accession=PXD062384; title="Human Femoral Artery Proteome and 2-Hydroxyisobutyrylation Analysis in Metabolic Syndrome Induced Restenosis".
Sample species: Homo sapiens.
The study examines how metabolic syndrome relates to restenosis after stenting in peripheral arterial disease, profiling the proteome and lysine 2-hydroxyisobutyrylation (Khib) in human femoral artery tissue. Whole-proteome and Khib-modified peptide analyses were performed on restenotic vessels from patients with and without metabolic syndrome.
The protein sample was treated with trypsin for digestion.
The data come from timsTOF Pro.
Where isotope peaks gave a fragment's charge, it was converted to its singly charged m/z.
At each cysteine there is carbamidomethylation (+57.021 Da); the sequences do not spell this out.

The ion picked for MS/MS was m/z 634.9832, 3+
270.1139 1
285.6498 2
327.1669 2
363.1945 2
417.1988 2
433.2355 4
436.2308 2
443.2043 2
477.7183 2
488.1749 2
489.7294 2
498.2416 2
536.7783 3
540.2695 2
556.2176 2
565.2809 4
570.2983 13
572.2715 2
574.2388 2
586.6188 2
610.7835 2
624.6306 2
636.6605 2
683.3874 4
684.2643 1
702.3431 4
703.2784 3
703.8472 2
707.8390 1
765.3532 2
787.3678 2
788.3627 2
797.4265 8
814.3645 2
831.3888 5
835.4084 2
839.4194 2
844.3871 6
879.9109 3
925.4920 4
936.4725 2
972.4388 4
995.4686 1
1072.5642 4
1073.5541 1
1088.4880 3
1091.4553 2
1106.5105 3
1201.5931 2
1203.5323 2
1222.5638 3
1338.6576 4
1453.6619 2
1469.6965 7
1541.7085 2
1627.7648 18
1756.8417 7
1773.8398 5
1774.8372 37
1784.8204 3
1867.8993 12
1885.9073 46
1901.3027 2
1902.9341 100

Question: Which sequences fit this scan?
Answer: KFSAMHEFQNLHAQSK (0.99)

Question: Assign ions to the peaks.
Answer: 285.6498 = y5^2; 433.2355 = y4; 436.2308 = NLHA internal; 489.7294 = b8^2; 536.7783 = y9^2; 565.2809 = b5; 570.2983 = y5; 610.7835 = b10^2; 683.3874 = y6; 702.3431 = b6; 797.4265 = y7; 814.3645 = b7-NH3; 831.3888 = b7; 835.4084 = b14^2; 925.4920 = y8; 1072.5642 = y9; 1088.4880 = b9-H2O; 1106.5105 = b9; 1201.5931 = y10; 1203.5323 = b10-NH3; 1338.6576 = y11; 1453.6619 = b12-NH3; 1469.6965 = y12; 1541.7085 = b13; 1627.7648 = y14; 1756.8417 = b15; 1774.8372 = y15; 1902.9341 = precursor

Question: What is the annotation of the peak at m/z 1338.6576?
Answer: The identity of the m/z 1338.6576 peak is y11: the last 11 residues (HEFQNLHAQSK), charge 1+.

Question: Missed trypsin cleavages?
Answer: After K1; 1 in total.

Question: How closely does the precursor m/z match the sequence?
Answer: The calculated m/z is 634.9808, so the error is +3.7 ppm.

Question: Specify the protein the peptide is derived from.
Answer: Glycogen [starch] synthase, muscle (GYS1, P13807), residues 286 to 301.